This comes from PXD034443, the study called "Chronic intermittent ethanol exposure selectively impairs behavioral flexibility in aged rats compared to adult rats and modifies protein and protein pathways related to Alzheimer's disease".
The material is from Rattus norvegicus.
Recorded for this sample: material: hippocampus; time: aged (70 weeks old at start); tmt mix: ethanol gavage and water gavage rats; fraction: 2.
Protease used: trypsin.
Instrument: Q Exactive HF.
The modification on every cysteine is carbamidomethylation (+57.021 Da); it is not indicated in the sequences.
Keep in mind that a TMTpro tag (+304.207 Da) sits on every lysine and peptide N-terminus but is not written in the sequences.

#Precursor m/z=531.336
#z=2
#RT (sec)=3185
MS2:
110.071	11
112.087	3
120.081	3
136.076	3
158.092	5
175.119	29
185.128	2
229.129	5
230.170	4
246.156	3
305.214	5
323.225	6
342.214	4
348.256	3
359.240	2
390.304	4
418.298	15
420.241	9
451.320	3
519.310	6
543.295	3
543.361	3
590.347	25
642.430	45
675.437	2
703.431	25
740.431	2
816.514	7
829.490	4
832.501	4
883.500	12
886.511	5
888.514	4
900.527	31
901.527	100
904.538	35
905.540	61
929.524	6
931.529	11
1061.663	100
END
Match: DVAILAR
Confidence: very high
Chemical formula: C41[13C]7H85N11[15N]2O13
Calculated mass: 1060.6565 Da
Backbone bonds with an ion: 6 of 6
Fragment annotation: 112.09: imm(R-NH3), 158.09: y1-NH3, 175.12: y1, 229.13: y2-NH3, 246.16: y2, 305.21: intact tag, 342.21: y3-NH3, 359.24: y3, 420.24: b1, 519.31: b2, 543.36: y5, 590.35: b3, 642.43: y6, 675.44: a4, 703.43: b4, 816.51: b5, 1061.66: precursor